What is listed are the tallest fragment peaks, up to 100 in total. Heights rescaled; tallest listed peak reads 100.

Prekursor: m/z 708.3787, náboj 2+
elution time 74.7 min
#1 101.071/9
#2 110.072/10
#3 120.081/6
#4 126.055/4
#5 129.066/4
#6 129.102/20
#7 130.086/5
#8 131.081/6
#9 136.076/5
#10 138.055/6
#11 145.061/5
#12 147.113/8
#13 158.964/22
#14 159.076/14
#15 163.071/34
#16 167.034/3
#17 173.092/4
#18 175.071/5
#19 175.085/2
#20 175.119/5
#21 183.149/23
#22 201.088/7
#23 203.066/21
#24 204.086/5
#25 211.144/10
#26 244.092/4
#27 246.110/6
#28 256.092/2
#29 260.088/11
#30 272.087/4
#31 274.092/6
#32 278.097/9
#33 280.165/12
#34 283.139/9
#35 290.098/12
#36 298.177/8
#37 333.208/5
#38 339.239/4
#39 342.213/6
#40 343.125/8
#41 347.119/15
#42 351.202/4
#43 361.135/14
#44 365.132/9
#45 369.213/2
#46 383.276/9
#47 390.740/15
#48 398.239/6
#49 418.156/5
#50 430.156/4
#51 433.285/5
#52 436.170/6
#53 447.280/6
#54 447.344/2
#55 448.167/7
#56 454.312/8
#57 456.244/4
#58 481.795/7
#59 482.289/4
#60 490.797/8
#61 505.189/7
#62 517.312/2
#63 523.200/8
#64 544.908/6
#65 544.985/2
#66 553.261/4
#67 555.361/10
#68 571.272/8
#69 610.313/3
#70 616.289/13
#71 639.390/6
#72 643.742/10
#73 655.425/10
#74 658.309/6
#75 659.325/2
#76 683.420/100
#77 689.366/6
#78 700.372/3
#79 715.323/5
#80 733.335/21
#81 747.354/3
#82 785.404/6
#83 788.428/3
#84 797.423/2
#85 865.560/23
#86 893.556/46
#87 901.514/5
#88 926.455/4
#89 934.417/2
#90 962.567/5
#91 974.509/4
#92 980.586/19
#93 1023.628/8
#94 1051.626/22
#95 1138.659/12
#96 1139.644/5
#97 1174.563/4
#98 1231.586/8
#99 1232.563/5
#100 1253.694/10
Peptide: RLIATQPISASDSG
Posterior probability: 99%
Modified residues: none
Elemental formula: C59H102N18O22
Theoretical neutral mass: 1414.7416 Da
Bonds covered: 10 of 13
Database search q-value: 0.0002
Organism: Homo sapiens
Precursor neutral mass: 1414.743 Da
Stretches of unproven order: R1-I3, S13-G14
Ions assigned: 683.420 -> b6; 893.556 -> b8; 163.071 -> y2; 865.560 -> a8; 183.149 -> internal PI-CO; 1051.626 -> b10; 203.066 -> internal SD; 733.335 -> y8; 980.586 -> b9; 347.119 -> y4-H2O; 390.740 -> b7^2; 159.076 -> internal SA; 361.135 -> internal SASD; 280.165 -> internal PIS-H2O; 1138.659 -> b11; 290.098 -> internal SDS; 260.088 -> y3-H2O; 1253.694 -> b12; 555.361 -> b5; 655.425 -> a6; 211.144 -> internal PI; 278.097 -> y3; 383.276 -> b3; 101.071 -> immonium Q; 365.132 -> y4; 571.272 -> internal PISASD; 490.797 -> b9^2; 523.200 -> y6; 298.177 -> internal PIS; 454.312 -> b4; 1023.628 -> a10; 481.795 -> b9-H2O^2; 505.189 -> y6-H2O; 436.170 -> y5; 246.110 -> internal SAS; 447.280 -> b8^2; 131.081 -> internal SA-CO; 175.071 -> internal SD-CO; 145.061 -> y2-H2O; 962.567 -> b9-H2O; 418.156 -> y5-H2O; 715.323 -> y8-H2O; 272.087 -> internal SDS-H2O; 456.244 -> internal PISAS; 482.289 -> b9-NH3^2; 173.092 -> internal AT; 517.312 -> b10-H2O^2; 369.213 -> internal PISA

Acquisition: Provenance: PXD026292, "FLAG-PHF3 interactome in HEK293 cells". The sample under study is from Homo sapiens. The sample: strain: HEK293T; material: cells (anti-FLAG immunoprecipitate); treatment: empty vector control; time: 48 h after transfection; extract: glycine eluate, trypsin digest. The sample was digested using trypsin. Mass spectrometer Q Exactive, fragmentation HCD.